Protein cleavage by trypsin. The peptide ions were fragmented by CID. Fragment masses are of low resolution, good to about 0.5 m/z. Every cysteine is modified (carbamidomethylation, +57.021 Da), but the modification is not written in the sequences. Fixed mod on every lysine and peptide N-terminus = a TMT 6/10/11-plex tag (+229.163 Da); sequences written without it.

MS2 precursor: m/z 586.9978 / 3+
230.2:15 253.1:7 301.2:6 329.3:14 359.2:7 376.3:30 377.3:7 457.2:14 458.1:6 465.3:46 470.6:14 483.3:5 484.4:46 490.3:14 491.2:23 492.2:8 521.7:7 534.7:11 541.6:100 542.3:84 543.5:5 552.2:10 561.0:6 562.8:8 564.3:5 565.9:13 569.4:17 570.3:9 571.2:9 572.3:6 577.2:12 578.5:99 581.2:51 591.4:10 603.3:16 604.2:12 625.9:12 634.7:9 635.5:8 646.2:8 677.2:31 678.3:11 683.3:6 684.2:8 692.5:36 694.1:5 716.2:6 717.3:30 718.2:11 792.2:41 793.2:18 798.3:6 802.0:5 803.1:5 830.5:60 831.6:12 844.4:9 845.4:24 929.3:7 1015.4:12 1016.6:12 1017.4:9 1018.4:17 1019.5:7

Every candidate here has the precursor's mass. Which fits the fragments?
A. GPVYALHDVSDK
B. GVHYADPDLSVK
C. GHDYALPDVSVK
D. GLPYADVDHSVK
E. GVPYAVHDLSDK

Option A. Per candidate, the matched b and y ions number 17 for A, 3 for B, 4 for C, 4 for D and 11 for E.

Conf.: very high, 99%
Peaks accounted for: 376.3 y1+, 491.2 y2+, 578.5 y3+, 677.2 y4+, 792.2 y5+, 929.3 y6+, 465.3 y6++, 521.7 y7++, 483.3 b3+, 646.2 b4+, 717.3 b5+, 830.5 b6+, 484.4 b7++, 541.6 b8++, 591.4 b9++, 634.7 b10++, 692.5 b11++, 625.9 b10-H2O++, 683.3 b11-H2O++, 581.2 precursor-H2O+++, 377.3 y1+ 13C, 492.2 y2+ 13C, 678.3 y4+ 13C, 718.2 b5+ 13C, 793.2 y5+ 13C, 831.6 b6+ 13C